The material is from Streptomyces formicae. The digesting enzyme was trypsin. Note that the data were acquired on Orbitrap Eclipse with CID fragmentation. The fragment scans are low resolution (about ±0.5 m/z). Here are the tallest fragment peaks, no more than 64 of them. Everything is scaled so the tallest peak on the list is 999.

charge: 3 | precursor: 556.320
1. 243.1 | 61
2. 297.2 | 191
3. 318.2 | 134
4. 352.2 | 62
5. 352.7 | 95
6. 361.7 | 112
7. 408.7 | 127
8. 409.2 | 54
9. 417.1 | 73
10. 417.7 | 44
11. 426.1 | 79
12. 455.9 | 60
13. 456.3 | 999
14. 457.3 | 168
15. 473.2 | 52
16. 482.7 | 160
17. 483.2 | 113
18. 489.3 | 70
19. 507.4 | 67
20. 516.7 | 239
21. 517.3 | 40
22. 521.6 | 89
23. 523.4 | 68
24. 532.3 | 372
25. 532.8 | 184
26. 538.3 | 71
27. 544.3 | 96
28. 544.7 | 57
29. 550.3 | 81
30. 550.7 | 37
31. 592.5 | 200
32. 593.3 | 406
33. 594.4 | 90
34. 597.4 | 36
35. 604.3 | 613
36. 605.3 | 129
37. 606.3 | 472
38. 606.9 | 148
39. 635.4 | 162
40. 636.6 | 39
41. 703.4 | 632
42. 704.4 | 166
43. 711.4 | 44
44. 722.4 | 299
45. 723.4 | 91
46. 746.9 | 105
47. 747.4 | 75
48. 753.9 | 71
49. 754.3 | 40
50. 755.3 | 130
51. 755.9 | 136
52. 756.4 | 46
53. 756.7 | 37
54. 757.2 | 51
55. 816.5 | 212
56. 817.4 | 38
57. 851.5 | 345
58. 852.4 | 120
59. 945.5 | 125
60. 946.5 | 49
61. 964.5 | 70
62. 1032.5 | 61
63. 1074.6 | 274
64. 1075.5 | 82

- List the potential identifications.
  [TMTpro]-AIDVLEEHPLAR [secure, 99%]

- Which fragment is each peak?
  297.2 → y5²⁺
352.7 → y6-H2O²⁺ or b4²⁺
361.7 → y6²⁺
426.1 → y7²⁺
456.3 → y4
457.3 → y4 iso1
473.2 → b6²⁺
482.7 → y8²⁺
489.3 → b2
523.4 → y9-H2O²⁺
532.3 → y9²⁺
550.3 → p-H2O³⁺
593.3 → y5
594.4 → y5 iso1
597.4 → b8-H2O²⁺
604.3 → b3
605.3 → b3 iso1
606.3 → b8²⁺
703.4 → b4
704.4 → b4 iso1
711.4 → b10²⁺
722.4 → y6
723.4 → y6 iso1
746.9 → b11²⁺
816.5 → b5
817.4 → b5 iso1
851.5 → y7
852.4 → y7 iso1
945.5 → b6
964.5 → y8
1074.6 → b7
1075.5 → b7 iso1

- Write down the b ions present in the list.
  b2, b3, b4, b5, b6, b7, b8, b10 and b11.

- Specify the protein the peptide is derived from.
  Adenine deaminase (KY5_2662c, A0A291Q7C1), residues 246 to 257.

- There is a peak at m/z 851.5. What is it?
  The peak at m/z 851.5 is y7: the last 7 residues (EEHPLAR), charge 1+.